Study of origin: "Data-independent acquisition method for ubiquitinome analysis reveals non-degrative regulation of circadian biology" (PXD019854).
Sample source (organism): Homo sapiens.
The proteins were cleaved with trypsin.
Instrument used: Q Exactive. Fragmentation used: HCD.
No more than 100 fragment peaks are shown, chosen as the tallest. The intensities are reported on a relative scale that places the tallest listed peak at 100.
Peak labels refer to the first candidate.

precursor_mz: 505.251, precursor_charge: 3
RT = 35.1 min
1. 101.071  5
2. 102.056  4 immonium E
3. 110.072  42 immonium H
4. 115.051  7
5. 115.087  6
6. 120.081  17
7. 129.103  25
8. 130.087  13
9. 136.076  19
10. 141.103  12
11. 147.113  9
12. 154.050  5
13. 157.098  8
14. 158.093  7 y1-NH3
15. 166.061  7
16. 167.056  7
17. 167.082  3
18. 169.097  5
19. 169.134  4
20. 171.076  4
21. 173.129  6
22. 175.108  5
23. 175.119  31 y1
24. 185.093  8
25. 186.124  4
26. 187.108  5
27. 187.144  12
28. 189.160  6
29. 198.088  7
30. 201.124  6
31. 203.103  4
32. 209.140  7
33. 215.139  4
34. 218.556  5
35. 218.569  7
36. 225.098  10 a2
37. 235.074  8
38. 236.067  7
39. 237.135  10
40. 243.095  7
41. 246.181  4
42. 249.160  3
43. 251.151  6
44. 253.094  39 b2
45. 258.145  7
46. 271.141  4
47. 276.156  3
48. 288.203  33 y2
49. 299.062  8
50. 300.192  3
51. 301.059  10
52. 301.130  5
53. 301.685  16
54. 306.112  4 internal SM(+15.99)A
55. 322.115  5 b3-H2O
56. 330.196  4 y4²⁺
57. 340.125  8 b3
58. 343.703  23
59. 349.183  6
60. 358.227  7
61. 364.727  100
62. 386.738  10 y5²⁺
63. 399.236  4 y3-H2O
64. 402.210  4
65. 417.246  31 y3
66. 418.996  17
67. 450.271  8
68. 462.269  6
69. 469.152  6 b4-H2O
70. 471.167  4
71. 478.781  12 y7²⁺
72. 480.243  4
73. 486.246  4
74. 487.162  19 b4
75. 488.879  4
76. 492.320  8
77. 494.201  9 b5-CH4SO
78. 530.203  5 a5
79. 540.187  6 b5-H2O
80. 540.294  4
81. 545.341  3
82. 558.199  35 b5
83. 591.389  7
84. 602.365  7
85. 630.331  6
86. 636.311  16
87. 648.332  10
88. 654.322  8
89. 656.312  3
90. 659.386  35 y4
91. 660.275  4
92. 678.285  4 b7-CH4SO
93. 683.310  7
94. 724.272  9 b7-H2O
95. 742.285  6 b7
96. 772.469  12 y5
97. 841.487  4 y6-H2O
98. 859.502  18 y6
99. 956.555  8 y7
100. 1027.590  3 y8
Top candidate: DHSM(+15.99)APSLK(+114.04)ELR
Estimated probability: 90%
PTMs: oxidation on M4 and a diglycine remnant of ubiquitin on K9; Chemical formula: C62H104N20O22S; Calculated monoisotopic mass: 1512.7355 Da; Share of listed intensity explained: 41%; Cleavages seen: 10 of 11; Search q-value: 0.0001; Protein's organism: Homo sapiens